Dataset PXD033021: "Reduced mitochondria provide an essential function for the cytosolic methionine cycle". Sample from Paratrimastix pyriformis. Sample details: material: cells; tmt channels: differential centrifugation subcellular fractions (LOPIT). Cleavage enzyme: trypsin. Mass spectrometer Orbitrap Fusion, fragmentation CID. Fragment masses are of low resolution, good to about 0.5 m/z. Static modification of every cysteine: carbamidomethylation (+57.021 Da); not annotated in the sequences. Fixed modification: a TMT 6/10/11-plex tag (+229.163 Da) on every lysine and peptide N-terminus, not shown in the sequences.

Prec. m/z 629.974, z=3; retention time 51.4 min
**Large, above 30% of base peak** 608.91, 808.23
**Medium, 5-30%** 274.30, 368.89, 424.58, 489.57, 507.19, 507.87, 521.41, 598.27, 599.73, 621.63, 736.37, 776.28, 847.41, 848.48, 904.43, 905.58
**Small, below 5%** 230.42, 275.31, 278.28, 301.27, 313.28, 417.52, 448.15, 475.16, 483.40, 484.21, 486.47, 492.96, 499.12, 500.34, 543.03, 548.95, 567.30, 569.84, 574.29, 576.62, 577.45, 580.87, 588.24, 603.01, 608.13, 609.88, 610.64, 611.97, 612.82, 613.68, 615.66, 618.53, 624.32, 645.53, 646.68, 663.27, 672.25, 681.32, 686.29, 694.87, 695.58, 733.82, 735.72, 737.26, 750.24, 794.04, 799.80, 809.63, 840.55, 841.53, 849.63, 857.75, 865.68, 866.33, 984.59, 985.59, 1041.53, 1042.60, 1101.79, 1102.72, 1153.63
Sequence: AM[Oxidation]CQPAHPSYPEVR
Chance of being right: 99%
Molecular formula: C78[13C]4H127N22[15N]O24S2; Calculated monoisotopic mass: 1886.8970 Da; Cleavages seen: 7 of 13; Precursor neutral mass: 1886.900 Da
Ion assignments: y2 at 274.30 | y8++ at 492.96 | y4 at 500.34 | b7++ at 521.41 | b8++ at 569.84 | y5 at 663.27 | b10++ at 694.87 | b4 at 736.37 | b4 isotope at 737.26 | b12++ at 808.23 | y7 at 847.41 | b6 at 904.43 | b6 isotope at 905.58 | y8 at 984.59 | y8 isotope at 985.59 | b7 at 1041.53